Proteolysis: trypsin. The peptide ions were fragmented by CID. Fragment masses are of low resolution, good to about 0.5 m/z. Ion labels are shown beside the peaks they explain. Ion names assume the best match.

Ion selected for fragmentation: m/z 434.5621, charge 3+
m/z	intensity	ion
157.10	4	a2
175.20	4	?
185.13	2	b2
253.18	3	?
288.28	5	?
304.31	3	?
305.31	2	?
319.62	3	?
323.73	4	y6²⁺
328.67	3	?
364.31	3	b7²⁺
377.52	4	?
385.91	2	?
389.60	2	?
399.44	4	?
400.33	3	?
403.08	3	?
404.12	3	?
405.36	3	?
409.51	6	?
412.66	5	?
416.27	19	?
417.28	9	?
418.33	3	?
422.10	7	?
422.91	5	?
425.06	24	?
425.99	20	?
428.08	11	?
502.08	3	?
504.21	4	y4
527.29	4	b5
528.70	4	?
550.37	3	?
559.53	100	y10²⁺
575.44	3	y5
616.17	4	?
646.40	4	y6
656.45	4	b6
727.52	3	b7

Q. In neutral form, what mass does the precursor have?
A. 1300.664 Da = 3 × (m/z − 1.00728).

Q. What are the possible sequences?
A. AIDRAEAAEEVK (very high)